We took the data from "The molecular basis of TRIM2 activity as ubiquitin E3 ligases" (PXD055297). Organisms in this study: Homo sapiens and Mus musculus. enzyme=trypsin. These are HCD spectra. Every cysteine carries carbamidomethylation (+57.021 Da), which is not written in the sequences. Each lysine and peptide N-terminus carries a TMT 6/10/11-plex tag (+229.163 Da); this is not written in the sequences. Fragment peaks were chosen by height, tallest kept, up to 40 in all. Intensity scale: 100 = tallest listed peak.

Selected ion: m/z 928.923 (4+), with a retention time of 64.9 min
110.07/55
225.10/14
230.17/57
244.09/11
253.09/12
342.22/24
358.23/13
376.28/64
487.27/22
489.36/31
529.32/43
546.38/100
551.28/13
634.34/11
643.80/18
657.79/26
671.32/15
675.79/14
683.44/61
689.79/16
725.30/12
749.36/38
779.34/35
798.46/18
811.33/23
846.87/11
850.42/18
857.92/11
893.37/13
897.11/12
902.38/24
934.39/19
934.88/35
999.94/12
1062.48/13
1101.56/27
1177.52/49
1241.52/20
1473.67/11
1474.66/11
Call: QEFDTM[+15.9949]EDHAGDYTLLQDQEGDMDHGLK
Probability correct: 99%
PTMs: oxidation on M6 | Matched intensity: 79% | Bond coverage: 17 of 27 | Order not shown by the fragments: M6-D8, G11-D12, Y13-L15, L16-Q17, D18-E20, G21-M23
Fragment ions:
m/z 110.07: imm. H
m/z 225.10: DH-CO internal
m/z 230.17: whole tag
m/z 244.09: QD internal
m/z 253.09: DH internal
m/z 342.22: y4++
m/z 358.23: b1
m/z 376.28: y1
m/z 487.27: b2
m/z 489.36: y2
m/z 546.38: y3
m/z 551.28: y8++
m/z 634.34: b3
m/z 671.32: y10-NH3++
m/z 683.44: y4
m/z 689.79: b9++
m/z 725.30: b10++
m/z 749.36: b4
m/z 798.46: y5
m/z 811.33: b12++
m/z 850.42: b5
m/z 857.92: y13++
m/z 934.39: b14-H2O++
m/z 934.88: b14-NH3++
m/z 999.94: b15++
m/z 1101.56: y8
m/z 1177.52: b8-CH4SO
m/z 1241.52: b8
m/z 1473.67: y11